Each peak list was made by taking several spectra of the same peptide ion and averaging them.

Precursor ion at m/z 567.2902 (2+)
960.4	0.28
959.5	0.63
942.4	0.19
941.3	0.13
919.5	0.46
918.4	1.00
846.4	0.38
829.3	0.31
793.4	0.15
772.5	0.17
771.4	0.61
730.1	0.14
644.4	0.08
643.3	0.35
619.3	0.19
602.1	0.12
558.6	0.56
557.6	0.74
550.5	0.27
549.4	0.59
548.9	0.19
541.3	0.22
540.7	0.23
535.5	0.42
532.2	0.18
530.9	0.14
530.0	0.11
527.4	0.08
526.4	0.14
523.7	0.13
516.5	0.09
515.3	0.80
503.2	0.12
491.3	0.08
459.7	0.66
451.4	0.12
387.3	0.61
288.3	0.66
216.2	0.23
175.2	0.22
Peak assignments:
- 175.2: y1
- 288.3: y2
- 387.3: y3
- 515.3: y4
- 643.3: y5
- 771.4: y6
- 918.4: y7
- 459.7: y7^2
- 216.2: b2
- 491.3: b4
- 619.3: b5
- 846.4: b7
- 959.5: b8
- 942.4: b8-17
- 644.4: y5 iso1
- 772.5: y6 iso1
- 919.5: y7 iso1
- 960.4: b8 iso1
Peptide call: SQM[Oxidation]QQQVIR (99%)
Modified residues: oxidation on M3 | Monoisotopic mass: 1132.5659 Da | Share of listed intensity explained: 59% | Source protein: DUF1769 family protein (duc2, Q9UUA7) | Organism: Schizosaccharomyces pombe | Order not shown by the fragments: S1-Q2

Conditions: Species: Schizosaccharomyces pombe. Fragmentation was done with CID. Fragment masses are of low resolution, good to about 0.5 m/z.